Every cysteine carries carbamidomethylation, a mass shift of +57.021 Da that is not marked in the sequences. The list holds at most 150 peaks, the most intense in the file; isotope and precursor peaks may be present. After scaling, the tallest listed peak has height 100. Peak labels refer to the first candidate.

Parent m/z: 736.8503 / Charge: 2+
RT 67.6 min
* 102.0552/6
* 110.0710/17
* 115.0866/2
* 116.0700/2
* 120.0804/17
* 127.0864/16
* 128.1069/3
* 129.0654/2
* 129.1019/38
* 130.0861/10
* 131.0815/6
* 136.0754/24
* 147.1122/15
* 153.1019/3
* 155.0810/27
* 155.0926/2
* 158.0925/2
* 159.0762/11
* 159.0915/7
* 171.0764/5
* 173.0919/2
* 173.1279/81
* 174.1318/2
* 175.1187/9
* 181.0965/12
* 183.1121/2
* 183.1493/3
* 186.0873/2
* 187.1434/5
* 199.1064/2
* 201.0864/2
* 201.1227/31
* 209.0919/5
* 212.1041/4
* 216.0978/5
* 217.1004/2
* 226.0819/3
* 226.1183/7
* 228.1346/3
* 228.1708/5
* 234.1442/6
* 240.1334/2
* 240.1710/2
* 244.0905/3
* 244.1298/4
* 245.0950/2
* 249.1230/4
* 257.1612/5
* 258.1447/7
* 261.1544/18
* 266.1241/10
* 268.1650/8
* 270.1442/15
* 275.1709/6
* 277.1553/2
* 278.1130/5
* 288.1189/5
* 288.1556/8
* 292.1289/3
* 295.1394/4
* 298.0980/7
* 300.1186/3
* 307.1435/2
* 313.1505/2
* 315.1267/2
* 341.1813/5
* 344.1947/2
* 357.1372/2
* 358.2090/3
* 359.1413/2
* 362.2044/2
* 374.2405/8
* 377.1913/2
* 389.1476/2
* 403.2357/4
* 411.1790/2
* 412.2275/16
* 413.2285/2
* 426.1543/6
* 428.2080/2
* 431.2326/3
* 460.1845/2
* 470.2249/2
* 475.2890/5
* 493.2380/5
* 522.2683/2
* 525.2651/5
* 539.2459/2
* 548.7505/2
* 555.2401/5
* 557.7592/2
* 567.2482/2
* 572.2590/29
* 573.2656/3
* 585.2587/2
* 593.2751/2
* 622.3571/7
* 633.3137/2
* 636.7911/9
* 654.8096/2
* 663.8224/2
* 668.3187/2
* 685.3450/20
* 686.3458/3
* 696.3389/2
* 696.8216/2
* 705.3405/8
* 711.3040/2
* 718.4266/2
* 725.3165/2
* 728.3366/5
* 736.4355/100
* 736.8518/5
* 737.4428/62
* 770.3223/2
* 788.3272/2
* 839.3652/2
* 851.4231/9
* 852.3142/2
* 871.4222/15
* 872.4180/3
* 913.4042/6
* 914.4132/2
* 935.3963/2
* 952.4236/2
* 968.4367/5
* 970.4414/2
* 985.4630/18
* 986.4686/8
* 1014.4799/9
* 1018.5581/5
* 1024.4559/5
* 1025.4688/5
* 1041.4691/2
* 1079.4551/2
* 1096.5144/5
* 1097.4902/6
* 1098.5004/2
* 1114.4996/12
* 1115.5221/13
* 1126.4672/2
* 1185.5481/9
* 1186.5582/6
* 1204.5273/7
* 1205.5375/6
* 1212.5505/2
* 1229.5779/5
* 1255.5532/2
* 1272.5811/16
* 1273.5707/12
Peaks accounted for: 147.1122: y1 | 275.1709: y2 | 412.2275: y3 | 572.2590: y4 | 685.3450: y5 | 871.4222: y6 | 985.4630: y7 | 493.2380: y7²⁺ | 1114.4996: y8 | 557.7592: y8²⁺ | 1185.5481: y9 | 593.2751: y9²⁺ | 1272.5811: y10 | 636.7911: y10²⁺ | 201.1227: b2 | 288.1556: b3 | 129.1019: y1-H2O | 130.0861: y1-NH3 | 257.1612: y2-H2O | 258.1447: y2-NH3 | 555.2401: y4-NH3 | 668.3187: y5-NH3 | 968.4367: y7-NH3 | 1097.4902: y8-NH3 | 548.7505: y8-H2O²⁺ | 1255.5532: y10-NH3 | 183.1121: b2-H2O | 270.1442: b3-H2O | 341.1813: b4-H2O | 470.2249: b5-H2O | 585.2587: b6-NH3 | 173.1279: a2 | 728.3366: precursor-NH3²⁺ | 736.8518: precursor²⁺ | 131.0815: internal-SA-CO | 159.0762: internal-SA | 173.0919: internal-AE-CO | 201.0864: internal-AE | 216.0978: internal-EN-CO | 226.0819: internal-EN-H2O | 244.0905: internal-EN | 266.1241: internal-HQ | 288.1189: internal-SAE | 298.0980: internal-CH | 315.1267: internal-AEN | 411.1790: internal-LCH | 426.1543: internal-CHQ | 102.0552: Imm-E | 110.0710: Imm-H | 159.0915: Imm-W | 174.1318: a2 iso1 | 217.1004: internal-EN-CO iso1 | 413.2285: y3 iso1 | 573.2656: y4 iso1 | 686.3458: y5 iso1 | 872.4180: y6 iso1 | 986.4686: y7 iso1 | 1098.5004: y8-NH3 iso1 | 1186.5582: y9 iso1
Best match: SLSAENWLCHQK
Confidence in the match: 0.99
Calculated mass: 1471.6878 Da | Mass error: -1.2 ppm | Backbone bonds with an ion: 10 of 11 | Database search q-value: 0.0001 | From protein: Protein farnesyltransferase subunit beta (MEDL_48015, A0A8S3U3K2) | Location: 311-322 | Taxon: Mytilus edulis | Measured neutral mass: 1471.686 Da | Order not fixed by the main ion series: S1-L2

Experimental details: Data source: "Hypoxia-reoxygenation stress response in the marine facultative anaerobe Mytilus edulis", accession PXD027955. Source organism: Mytilus edulis. Digested with trypsin. Instrument used: Q Exactive.